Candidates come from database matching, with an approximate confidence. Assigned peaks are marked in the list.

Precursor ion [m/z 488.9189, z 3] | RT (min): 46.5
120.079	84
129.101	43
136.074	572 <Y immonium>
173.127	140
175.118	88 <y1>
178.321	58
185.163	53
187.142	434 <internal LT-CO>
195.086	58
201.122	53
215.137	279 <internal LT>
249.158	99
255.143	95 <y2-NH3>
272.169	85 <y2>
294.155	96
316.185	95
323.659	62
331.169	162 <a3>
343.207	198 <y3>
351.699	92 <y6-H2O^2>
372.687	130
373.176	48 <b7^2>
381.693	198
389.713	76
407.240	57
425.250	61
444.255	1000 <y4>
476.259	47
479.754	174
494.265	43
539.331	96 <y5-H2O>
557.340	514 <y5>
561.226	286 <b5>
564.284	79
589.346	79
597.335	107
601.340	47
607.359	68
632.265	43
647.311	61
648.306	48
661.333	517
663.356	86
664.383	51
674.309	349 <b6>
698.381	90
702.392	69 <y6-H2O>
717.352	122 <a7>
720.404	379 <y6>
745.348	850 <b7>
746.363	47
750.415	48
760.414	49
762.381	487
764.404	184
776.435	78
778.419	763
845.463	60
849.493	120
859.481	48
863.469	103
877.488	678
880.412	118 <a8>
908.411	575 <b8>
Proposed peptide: SRDSDLAYLTAPR (near certain)
Modifications: none
Calculated monoisotopic mass: 1463.7369 Da
Precursor mass error: -1.4 ppm
Share of listed intensity explained: 54%
Bond coverage: 8 of 12
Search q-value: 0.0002
Measured neutral mass: 1463.735 Da
Stretches of unproven order: S1-D5

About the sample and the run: The study's record names Yarrowia lipolytica and Rhodotorula toruloides. Recorded for this sample: strain: IFO0880; material: cells; method: label-free data-dependent acquisition, Orbitrap Fusion Lumos. The digesting enzyme was trypsin. Peptides were fragmented with HCD.